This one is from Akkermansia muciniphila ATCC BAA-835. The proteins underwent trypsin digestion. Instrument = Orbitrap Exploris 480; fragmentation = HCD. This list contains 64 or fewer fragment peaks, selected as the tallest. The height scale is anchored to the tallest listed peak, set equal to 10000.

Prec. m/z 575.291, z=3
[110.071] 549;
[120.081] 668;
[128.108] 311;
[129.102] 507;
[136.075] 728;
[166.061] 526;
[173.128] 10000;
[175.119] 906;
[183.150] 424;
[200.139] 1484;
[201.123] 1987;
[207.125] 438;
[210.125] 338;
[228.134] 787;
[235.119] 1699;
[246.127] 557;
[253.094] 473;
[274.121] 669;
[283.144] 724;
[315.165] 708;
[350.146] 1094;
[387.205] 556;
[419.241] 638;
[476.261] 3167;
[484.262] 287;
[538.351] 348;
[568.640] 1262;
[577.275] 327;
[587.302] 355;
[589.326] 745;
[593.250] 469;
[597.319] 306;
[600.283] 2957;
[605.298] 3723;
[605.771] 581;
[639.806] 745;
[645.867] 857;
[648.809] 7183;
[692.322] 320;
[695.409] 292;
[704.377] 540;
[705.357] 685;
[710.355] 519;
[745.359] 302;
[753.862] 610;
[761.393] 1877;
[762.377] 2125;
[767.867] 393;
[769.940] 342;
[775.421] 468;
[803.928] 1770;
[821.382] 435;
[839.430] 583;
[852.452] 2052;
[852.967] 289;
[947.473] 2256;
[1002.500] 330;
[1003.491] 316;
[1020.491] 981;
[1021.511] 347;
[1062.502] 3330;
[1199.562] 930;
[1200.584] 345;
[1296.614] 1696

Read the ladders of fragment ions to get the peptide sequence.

In neutral form, the 3+ precursor at m/z 575.291 has a mass of 1722.851 Da.

From the C-terminus, the y series, with water plus one proton (19.018) as its origin:
y1 175.119: +156.101 = R
y3 419.241: +244.122 = perhaps F + P, or L/I + M (order unknown)
y4 476.261: +57.020 = G
y5 605.298: +129.037 = E
y6 704.377: +99.079 = V
y7 761.393: +57.016 = G
y8 947.473: +186.080 = W
y9 1062.502: +115.029 = D
y10 1199.562: +137.060 = H
y11 1296.614: +97.052 = P
From the last y ion to the whole peptide (MH+): 427.24 = unidentified residues

b series read N-terminus first; origin at a proton (1.007):
b2 201.123: +200.116 = perhaps L/I + S, or T + V (order unknown)
b3 315.165: +114.042 = N
b? 1020.491: +705.326 = unidentified residues

Joining the ladders at b 315.165 and y 1296.614: 113.09 = L/I

Result: (200.116 Da)NLPHDWGVEG(244.122 Da)R, incomplete where a mass is shown. Leu and Ile weigh the same, so both are written L.

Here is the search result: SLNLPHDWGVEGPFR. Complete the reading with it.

200.116 Da is SL, whose residues add up to 200.116.
244.122 Da is PF, whose residues add up to 244.121.
Whole peptide: calculated 1722.848 Da, measured 1722.851.

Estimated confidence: near certain
Peak assignments:
110.071	Imm-H
120.081	Imm-F
173.128	a2
175.119	y1
200.139	int(LN-CO)
201.123	b2
207.125	int(PH-CO)
210.125	y3²⁺
228.134	int(LN)
235.119	int(PH)
253.094	int(HD)
315.165	b3
350.146	int(PHD)
419.241	y3
476.261	y4
593.250	int(PHDWG)
600.283	y10²⁺
605.298	y5
639.806	y11-H2O²⁺
648.809	y11²⁺
704.377	y6
705.357	y12²⁺
753.862	y13-NH3²⁺
761.393	y7
762.377	y13²⁺
947.473	y8
1020.491	b9
1062.502	y9
1199.562	y10
1296.614	y11